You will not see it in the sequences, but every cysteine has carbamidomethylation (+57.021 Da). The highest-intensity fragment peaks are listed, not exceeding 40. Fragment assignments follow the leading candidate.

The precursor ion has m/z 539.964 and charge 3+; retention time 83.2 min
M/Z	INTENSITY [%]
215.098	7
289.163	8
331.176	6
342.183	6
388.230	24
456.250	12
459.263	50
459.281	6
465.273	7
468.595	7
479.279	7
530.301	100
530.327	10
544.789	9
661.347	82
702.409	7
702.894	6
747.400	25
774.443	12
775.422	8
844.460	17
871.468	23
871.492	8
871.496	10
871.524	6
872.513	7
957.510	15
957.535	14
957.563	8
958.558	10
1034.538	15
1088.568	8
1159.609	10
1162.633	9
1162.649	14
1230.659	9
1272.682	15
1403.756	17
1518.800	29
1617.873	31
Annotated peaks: {"215.098": "b2", "289.163": "y2", "331.176": "y6++", "342.183": "internal PLM", "388.230": "y3", "456.250": "b4", "459.263": "y4", "468.595": "y12+++", "479.279": "b8++", "530.301": "y5", "544.789": "b9++", "661.347": "y6", "747.400": "b6", "774.443": "y7", "844.460": "b7", "871.492": "y8", "957.535": "b8", "1034.538": "y9", "1088.568": "b9", "1159.609": "b10", "1162.633": "y10", "1230.659": "b11", "1403.756": "y12", "1518.800": "y13", "1617.873": "precursor"}
Peptide matches:
1. VDIQKYPLMAAVNR [confident]
Calculated monoisotopic mass: 1616.8708 Da; Explained intensity: 77%; Cleavages seen: 11 of 13

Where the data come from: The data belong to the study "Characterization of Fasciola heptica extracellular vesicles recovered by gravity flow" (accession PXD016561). Material from Fasciola hepatica was analysed. The study characterises the protein cargo of extracellular vesicles released in vitro by adult Fasciola hepatica and isolated by a gravity flow dialysis method, comparing it with vesicles from differential centrifugation, and tests their immunomodulatory effects on murine dendritic cells. The deposited data are a shotgun proteomics identification of the gravity-flow vesicles. The proteins underwent trypsin digestion.